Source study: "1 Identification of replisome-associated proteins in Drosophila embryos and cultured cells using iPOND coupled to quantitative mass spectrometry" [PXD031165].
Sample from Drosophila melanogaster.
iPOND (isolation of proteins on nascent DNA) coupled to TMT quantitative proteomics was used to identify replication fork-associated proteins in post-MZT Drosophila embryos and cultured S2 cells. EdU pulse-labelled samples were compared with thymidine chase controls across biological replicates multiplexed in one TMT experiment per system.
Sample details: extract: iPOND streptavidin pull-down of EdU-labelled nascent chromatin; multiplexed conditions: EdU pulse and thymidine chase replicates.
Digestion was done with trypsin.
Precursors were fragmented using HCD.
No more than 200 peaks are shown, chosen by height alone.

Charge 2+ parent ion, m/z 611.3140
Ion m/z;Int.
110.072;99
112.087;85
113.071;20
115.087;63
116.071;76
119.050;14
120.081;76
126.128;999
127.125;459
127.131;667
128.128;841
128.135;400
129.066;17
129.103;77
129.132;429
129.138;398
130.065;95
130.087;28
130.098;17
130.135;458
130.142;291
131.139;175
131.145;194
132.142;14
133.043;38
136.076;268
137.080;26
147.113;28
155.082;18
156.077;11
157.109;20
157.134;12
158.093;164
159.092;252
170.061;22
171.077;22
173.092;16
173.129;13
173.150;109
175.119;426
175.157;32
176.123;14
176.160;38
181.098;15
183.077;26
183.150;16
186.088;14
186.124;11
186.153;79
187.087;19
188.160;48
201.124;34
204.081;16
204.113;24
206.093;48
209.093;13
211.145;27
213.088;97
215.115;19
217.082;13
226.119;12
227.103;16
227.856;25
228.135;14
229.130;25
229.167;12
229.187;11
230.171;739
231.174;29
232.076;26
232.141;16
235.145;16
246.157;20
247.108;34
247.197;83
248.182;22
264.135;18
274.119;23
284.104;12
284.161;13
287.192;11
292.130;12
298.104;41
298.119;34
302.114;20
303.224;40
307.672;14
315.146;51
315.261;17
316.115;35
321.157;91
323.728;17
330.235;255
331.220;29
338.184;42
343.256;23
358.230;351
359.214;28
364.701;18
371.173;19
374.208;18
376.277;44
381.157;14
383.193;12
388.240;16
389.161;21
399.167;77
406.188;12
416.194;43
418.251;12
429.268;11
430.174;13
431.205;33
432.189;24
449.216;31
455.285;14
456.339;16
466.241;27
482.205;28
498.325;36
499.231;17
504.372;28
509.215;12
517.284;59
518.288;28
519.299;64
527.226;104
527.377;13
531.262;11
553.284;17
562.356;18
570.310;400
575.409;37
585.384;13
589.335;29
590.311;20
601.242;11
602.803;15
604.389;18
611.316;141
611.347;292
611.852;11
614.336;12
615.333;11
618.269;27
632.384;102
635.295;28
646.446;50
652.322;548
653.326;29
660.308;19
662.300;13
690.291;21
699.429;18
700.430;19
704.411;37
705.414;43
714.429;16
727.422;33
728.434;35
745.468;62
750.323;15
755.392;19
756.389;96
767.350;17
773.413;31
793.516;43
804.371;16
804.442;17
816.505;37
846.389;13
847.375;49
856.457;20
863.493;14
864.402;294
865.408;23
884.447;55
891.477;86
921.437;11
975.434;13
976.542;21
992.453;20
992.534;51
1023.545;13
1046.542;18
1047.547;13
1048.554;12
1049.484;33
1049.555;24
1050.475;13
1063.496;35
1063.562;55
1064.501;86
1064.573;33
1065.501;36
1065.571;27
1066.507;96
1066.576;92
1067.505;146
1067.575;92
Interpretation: (tmt)-QPDWQYR, confident, 99%
Modifications: a TMT 6/10/11-plex tag on the N-terminus | Formula: C53[13C]4H81N14[15N]O15 | Calculated monoisotopic mass: 1220.6141 Da | Share of listed intensity explained: 68% | Bond coverage: 6 of 6 | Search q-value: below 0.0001 | Measured neutral mass: 1220.613 Da | Order not shown by the fragments: none
Fragment ions: 175.119 is y1; 338.184 is y2; 466.241 is y3; 652.322 is y4; 767.350 is y5; 864.402 is y6; 358.230 is b1; 455.285 is b2; 570.310 is b3; 756.389 is b4; 884.447 is b5; 157.109 is y1-H2O; 158.093 is y1-NH3; 321.157 is y2-NH3; 449.216 is y3-NH3; 635.295 is y4-NH3; 750.323 is y5-NH3; 846.389 is y6-H2O; 847.375 is y6-NH3; 553.284 is b3-NH3; 330.235 is a1; 856.457 is a5; 602.803 is precursor-NH3++; 611.316 is precursor++; 213.088 is internal PD; 264.135 is internal QY-CO; 274.119 is internal DW-CO; 292.130 is internal QY; 302.114 is internal DW; 315.146 is internal WQ; 399.167 is internal PDW; 430.174 is internal DWQ; 527.226 is internal PDWQ; 690.291 is internal PDWQY; 112.087 is imm. R-NH3; 136.076 is imm. Y; 159.092 is imm. W; 230.171 is cleaved tag; 126.128 is reporter ion; 127.125 is reporter ion; 127.131 is reporter ion; 128.128 is reporter ion; 128.135 is reporter ion; 129.132 is reporter ion; 129.138 is reporter ion; 130.135 is reporter ion; 130.142 is reporter ion; 131.139 is reporter ion; 131.145 is reporter ion; 132.142 is reporter ion 13C; 137.080 is imm. Y 13C; 176.123 is y1 13C; 231.174 is cleaved tag 13C; 653.326 is y4 13C; 865.408 is y6 13C